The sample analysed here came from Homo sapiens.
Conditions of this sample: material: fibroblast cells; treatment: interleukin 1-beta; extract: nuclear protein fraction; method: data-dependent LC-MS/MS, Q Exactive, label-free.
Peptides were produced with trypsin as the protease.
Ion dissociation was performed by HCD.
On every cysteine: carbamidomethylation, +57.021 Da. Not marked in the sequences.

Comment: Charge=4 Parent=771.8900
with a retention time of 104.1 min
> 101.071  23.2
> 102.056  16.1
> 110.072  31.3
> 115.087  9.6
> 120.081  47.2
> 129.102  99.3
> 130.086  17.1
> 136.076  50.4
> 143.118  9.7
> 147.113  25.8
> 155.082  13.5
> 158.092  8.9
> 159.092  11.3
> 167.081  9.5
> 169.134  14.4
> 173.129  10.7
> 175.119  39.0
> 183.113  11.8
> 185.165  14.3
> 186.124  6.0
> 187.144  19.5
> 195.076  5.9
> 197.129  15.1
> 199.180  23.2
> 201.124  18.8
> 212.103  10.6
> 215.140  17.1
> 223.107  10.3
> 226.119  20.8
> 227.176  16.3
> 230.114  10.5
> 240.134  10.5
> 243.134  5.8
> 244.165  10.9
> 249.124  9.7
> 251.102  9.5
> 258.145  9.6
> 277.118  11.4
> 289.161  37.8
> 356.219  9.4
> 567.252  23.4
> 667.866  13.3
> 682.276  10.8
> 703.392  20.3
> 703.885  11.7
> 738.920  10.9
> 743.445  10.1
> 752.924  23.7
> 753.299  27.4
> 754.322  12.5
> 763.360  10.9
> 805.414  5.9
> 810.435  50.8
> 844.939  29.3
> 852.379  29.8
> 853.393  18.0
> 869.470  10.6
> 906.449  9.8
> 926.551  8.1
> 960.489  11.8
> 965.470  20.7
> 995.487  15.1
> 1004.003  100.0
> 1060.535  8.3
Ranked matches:
1) GRSPGQLQRPTGVAVDTNGDIIVADYDNR, probability 0.90
PTMs: none | Monoisotopic mass: 3083.5384 Da | Precursor mass error: -2.4 ppm | Share of listed intensity explained: 40% | Bonds covered: 11 of 28 | Source protein: Tripartite motif-containing protein 3 (TRIM3, O75382) | Measured neutral mass: 3083.531 Da | Order not fixed by the main ion series: G1-V13, T17-D20, V23-A24, Y26-D27
Matched peaks:
> 101.071  23.2 "imm. Q"
> 102.056  16.1 "unassigned"
> 110.072  31.3 "unassigned"
> 115.087  9.6 "unassigned"
> 120.081  47.2 "unassigned"
> 129.102  99.3 "unassigned"
> 130.086  17.1 "unassigned"
> 136.076  50.4 "imm. Y"
> 143.118  9.7 "unassigned"
> 147.113  25.8 "unassigned"
> 155.082  13.5 "unassigned"
> 158.092  8.9 "y1-NH3"
> 159.092  11.3 "unassigned"
> 167.081  9.5 "unassigned"
> 169.134  14.4 "unassigned"
> 173.129  10.7 "unassigned"
> 175.119  39.0 "y1"
> 183.113  11.8 "unassigned"
> 185.165  14.3 "unassigned"
> 186.124  6.0 "unassigned"
> 187.144  19.5 "unassigned"
> 195.076  5.9 "unassigned"
> 197.129  15.1 "unassigned"
> 199.180  23.2 "unassigned"
> 201.124  18.8 "unassigned"
> 212.103  10.6 "unassigned"
> 215.140  17.1 "unassigned"
> 223.107  10.3 "unassigned"
> 226.119  20.8 "unassigned"
> 227.176  16.3 "unassigned"
> 230.114  10.5 "unassigned"
> 240.134  10.5 "int(TGV-H2O)"
> 243.134  5.8 "unassigned"
> 244.165  10.9 "unassigned"
> 249.124  9.7 "unassigned"
> 251.102  9.5 "unassigned"
> 258.145  9.6 "int(TGV)"
> 277.118  11.4 "unassigned"
> 289.161  37.8 "y2"
> 356.219  9.4 "unassigned"
> 567.252  23.4 "y4"
> 667.866  13.3 "b13(2+)"
> 682.276  10.8 "y5"
> 703.392  20.3 "b14(2+)"
> 703.885  11.7 "unassigned"
> 738.920  10.9 "unassigned"
> 743.445  10.1 "unassigned"
> 752.924  23.7 "b15(2+)"
> 753.299  27.4 "unassigned"
> 754.322  12.5 "unassigned"
> 763.360  10.9 "unassigned"
> 805.414  5.9 "unassigned"
> 810.435  50.8 "b16(2+)"
> 844.939  29.3 "unassigned"
> 852.379  29.8 "y7"
> 853.393  18.0 "unassigned"
> 869.470  10.6 "unassigned"
> 906.449  9.8 "unassigned"
> 926.551  8.1 "unassigned"
> 960.489  11.8 "unassigned"
> 965.470  20.7 "y8"
> 995.487  15.1 "b20-NH3(2+)"
> 1004.003  100.0 "b20(2+)"
> 1060.535  8.3 "b21(2+)"